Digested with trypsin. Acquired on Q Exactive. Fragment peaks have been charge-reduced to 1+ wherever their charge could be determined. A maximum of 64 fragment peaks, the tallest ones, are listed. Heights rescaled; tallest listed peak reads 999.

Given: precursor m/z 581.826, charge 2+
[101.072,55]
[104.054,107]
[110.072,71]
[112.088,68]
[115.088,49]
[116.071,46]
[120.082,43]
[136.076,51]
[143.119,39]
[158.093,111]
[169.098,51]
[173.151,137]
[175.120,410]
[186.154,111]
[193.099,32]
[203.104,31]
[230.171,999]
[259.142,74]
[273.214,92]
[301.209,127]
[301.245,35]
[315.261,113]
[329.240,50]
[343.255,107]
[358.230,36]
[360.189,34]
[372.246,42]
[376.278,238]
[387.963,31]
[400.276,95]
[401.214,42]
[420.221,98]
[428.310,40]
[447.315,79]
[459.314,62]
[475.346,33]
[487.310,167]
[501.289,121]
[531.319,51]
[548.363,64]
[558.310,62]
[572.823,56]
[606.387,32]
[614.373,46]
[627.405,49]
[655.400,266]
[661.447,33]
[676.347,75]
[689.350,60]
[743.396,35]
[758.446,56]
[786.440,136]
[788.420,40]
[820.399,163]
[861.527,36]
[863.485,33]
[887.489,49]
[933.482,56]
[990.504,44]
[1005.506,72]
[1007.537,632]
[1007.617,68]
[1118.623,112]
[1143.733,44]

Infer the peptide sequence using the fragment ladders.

The precursor, m/z 581.826 with charge state 2+, has neutral mass 1161.637 Da.

We read the y series from the C-terminus, starting from water plus a proton (19.018):
y1 175.120: +156.102 = R
y? 676.347: +501.227 = a gap of unknown composition
y? 820.399: +144.052 = possibly G + S
From: last y ion; to: whole peptide (MH+); difference: 342.25 = L/I with the terminal +229.16

Starting from a proton (1.007), the b series reads from the N-terminus:
b1 343.255: +342.248 = L/I with the terminal +229.16
b2 400.276: +57.021 = G
b3 487.310: +87.034 = S
b5 655.400: +168.090 = possibly A + P
b6 786.440: +131.040 = M
b7 887.489: +101.049 = T
Subtract the last b ion from the whole peptide (MH+, less water): 257.15 = possibly R + T

b 887.489 plus y 175.120 differs from the neutral mass plus two protons by 101.04 = T

Result: (+229.16)-LGS<gap 168.090>MTTR, incomplete where a mass is shown. L = Leu or Ile.

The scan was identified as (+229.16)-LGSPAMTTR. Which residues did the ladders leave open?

168.090: PA, 168.090 by calculation
Whole peptide: calculated 1161.638 Da, measured 1161.637.

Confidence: 0.99
Peaks accounted for:
Imm-M: 104.054
Imm-R-17: 112.088
y1-17: 158.093
y1: 175.120
tag ion: 230.171
y2-17: 259.142
a1: 315.261
b1: 343.255
y3-17: 360.189
b2: 400.276
a3: 459.314
b3: 487.310
precursor-18^2+: 572.823
a5: 627.405
b5: 655.400
y6: 676.347
a6: 758.446
b6: 786.440
y8: 820.399
b7: 887.489